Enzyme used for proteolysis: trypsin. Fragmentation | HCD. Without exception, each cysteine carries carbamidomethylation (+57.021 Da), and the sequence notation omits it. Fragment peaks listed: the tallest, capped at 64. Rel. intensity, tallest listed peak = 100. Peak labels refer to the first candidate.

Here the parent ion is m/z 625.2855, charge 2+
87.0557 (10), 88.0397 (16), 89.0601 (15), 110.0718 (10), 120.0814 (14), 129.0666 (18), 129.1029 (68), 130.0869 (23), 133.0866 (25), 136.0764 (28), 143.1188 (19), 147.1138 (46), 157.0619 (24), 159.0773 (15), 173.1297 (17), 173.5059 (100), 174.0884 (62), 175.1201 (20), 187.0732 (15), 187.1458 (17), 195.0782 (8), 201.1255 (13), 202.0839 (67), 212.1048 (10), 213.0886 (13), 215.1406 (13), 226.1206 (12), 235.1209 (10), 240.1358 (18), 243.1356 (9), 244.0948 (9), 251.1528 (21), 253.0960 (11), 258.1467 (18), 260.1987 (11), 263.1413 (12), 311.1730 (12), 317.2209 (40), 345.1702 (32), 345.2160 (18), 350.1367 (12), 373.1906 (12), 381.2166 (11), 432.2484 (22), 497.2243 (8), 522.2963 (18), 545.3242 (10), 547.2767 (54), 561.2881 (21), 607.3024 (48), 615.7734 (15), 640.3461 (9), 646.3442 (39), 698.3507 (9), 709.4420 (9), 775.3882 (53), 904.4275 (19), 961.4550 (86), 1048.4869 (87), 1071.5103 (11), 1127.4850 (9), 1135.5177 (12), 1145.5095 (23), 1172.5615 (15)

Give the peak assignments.
147.1138 (y1), 260.1987 (y2), 317.2209 (y3), 432.2484 (y4), 547.2767 (y5), 646.3442 (y6), 775.3882 (y7), 904.4275 (y8), 961.4550 (y9), 1048.4869 (y10), 1135.5177 (y11), 202.0839 (b2), 129.1029 (y1-H2O), 130.0869 (y1-NH3), 87.0557 (a1), 174.0884 (a2), 159.0773 (GE-CO internal), 187.0732 (GE internal), 88.0397 (immonium D)

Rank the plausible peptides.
{"NSSGEEVDDGLK": "99%"}

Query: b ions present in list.
b2.

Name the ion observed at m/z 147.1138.
The ion y1 accounts for m/z 147.1138: the last residue (K), charge 1+.

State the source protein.
Protein HGH1 (HGH1, P48362), residues 133 to 144.

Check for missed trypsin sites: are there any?
Count: 0.